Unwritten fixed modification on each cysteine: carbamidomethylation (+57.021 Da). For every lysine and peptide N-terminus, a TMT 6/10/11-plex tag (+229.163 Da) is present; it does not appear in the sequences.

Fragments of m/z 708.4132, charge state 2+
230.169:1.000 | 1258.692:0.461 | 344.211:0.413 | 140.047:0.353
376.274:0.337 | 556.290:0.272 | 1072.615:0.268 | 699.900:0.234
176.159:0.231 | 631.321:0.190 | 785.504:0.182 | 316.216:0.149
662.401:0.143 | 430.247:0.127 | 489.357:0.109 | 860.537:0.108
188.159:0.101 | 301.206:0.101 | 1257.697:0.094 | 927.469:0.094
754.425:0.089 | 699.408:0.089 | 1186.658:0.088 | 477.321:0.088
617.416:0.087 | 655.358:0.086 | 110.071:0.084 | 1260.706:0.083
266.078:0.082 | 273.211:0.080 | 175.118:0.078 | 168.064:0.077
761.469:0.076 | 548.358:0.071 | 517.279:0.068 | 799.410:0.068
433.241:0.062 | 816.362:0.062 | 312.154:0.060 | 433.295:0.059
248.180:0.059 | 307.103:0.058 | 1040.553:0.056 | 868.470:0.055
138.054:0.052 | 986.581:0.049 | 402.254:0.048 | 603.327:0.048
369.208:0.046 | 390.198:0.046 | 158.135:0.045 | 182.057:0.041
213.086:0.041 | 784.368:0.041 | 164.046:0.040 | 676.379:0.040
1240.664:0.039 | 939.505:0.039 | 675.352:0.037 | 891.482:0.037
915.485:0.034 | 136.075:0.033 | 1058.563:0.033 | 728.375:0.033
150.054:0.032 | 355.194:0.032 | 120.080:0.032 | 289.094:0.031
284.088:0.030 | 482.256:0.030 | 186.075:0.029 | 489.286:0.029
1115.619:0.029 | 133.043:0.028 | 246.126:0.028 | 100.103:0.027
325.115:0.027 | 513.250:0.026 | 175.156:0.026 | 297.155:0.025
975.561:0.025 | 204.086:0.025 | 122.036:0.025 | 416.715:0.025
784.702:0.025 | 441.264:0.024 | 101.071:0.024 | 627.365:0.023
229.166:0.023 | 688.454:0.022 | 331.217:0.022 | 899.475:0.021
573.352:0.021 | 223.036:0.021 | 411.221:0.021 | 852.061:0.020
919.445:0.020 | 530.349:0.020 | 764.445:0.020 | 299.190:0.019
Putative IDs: {"AESNPAQLK": "near certain"}
Elemental formula: C56[13C]8H108N14[15N]2O19 | Mass error: -4.7 ppm | Share of listed intensity explained: 37% | Cleavages seen: 8 of 8 | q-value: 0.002 | Protein's organism: Nematostella vectensis | Neutral mass: 1414.812 Da
Peak labels: {"101.071": "imm Q", "230.169": "tag ion", "273.211": "a1", "297.155": "PAQ internal", "301.206": "b1", "376.274": "y1", "402.254": "a2", "430.247": "b2", "489.286": "a3", "489.357": "y2", "517.279": "b3", "603.327": "a4", "617.416": "y3", "631.321": "b4", "688.454": "y4", "699.408": "parent-H2O²⁺", "699.900": "parent-NH3²⁺", "728.375": "b5", "785.504": "y5", "799.410": "b6", "899.475": "a7", "927.469": "b7", "986.581": "y7", "1040.553": "b8", "1115.619": "y8"}
Probable second peptide in the scan: NPDVVNATK (2+, m/z 708.42): b2 441.264, y2 477.321, y3 548.358, b3 556.290, b4 655.358, y4 662.401, b5 754.425, y5 761.469, y6 860.537, b6 868.470, b7 939.505, y7 975.561, y8 1072.615

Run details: Sample source (organism): Nematostella vectensis. Conditions of this sample: material: decellularized mesoglea (extracellular matrix). Protease used: trypsin. Data were collected on Q Exactive.